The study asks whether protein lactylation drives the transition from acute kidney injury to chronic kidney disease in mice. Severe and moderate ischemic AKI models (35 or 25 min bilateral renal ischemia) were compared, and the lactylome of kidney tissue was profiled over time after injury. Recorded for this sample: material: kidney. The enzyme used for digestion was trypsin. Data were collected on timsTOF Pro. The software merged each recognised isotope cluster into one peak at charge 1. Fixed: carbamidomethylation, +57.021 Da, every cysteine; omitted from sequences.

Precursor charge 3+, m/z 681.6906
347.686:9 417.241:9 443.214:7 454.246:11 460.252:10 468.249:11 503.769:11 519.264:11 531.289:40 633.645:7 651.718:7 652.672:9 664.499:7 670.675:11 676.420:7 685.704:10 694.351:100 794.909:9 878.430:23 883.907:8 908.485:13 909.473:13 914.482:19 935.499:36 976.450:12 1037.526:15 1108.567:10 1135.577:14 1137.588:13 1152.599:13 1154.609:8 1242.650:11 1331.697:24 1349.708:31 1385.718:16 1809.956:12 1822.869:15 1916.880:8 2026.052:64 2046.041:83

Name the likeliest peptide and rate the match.
SQQLHVLEAEK[hydroxyisobutyryl]YNEIR (0.90)

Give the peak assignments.
417.241 -> y3, 531.289 -> y4, 694.351 -> y5, 908.485 -> y6, 1037.526 -> y7, 519.264 -> y7 2+, 1108.567 -> y8, 914.482 -> y14 2+, 935.499 -> b8, 468.249 -> b8 2+, 503.769 -> b9 2+, 1135.577 -> b10, 1349.708 -> b11, 878.430 -> b14 2+, 1809.956 -> y14-H2O, 1331.697 -> b11-H2O, 443.214 -> LEAE internal